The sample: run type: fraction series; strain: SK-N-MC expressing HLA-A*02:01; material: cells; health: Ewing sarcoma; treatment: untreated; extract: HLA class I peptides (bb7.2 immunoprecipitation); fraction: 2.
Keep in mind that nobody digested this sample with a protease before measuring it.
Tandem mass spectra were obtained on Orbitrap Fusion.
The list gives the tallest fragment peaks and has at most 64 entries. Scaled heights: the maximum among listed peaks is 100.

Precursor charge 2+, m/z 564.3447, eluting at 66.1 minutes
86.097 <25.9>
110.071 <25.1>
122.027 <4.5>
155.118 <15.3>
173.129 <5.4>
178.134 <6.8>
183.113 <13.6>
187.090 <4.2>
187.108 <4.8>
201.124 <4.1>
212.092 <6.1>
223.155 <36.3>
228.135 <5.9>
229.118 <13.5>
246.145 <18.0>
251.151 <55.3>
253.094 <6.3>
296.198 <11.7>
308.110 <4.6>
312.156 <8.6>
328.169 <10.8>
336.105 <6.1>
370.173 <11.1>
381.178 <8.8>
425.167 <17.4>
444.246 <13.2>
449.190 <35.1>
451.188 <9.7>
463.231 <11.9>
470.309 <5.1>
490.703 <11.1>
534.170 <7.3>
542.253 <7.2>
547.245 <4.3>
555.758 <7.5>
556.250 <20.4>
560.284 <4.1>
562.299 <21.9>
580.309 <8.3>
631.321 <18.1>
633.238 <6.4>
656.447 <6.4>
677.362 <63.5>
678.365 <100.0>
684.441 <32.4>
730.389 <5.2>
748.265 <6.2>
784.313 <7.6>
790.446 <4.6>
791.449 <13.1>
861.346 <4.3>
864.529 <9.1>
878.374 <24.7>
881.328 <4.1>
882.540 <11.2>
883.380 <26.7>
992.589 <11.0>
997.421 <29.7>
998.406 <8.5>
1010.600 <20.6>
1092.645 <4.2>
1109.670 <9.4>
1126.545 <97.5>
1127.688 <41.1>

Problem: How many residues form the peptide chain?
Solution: It has 10 residues.

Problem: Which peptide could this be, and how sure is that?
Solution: SLIRLTPTQV
Match confidence: probable, 90%
Not ruled out: SLLRLTPTQV - outside chance, 10%
The sequence fits with Ile and with Leu.

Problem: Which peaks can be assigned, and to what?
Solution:
* 86.097 = imm L/I
* 173.129 = a2
* 183.113 = b2-18
* 201.124 = b2
* 228.135 = y2-18
* 229.118 = y2-17
* 246.145 = y2
* 296.198 = b3-18
* 444.246 = y4
* 470.309 = b4
* 656.447 = a6
* 684.441 = b6
* 864.529 = b8-18
* 882.540 = b8
* 992.589 = b9-18
* 1010.600 = b9

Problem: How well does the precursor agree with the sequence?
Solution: The error is +3.4 ppm relative to the theoretical m/z of 564.3428.

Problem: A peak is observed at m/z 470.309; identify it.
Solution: Identity of m/z 470.309: b4 - the first 4 residues (SLIR), charge 1+.

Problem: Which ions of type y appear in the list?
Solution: y2 and y4.

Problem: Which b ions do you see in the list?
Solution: b2, b4, b6, b8 and b9.